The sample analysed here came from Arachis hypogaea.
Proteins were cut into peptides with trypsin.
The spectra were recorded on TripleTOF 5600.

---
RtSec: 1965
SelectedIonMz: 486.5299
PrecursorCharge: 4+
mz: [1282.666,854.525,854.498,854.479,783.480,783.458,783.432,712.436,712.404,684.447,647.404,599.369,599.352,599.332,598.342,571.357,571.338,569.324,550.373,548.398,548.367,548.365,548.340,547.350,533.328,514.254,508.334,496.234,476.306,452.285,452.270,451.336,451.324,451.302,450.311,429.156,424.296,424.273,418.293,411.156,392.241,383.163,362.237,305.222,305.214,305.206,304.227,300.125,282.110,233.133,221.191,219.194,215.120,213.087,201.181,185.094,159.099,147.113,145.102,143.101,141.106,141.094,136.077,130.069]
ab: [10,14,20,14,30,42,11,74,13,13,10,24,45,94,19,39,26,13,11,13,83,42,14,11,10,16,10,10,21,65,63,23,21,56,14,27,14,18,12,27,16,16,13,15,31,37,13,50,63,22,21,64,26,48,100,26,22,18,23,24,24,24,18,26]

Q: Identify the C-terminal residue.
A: K, lysine.

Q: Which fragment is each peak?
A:
451.324: y1
548.367: y2
452.285: b1
599.352: b2
712.436: b3
783.480: b4
854.498: b5
1282.666: b9
571.357: a2
684.447: a3
305.214: whole tag

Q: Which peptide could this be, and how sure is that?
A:
- [+304.2054]-FFIAAPDSEIPK[+304.2054]: near certain, 99%

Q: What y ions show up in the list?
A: y1 and y2.

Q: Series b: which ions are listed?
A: b1, b2, b3, b4, b5 and b9.

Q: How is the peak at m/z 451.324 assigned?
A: That peak, m/z 451.324, is y1: the last residue (K), charge 1+.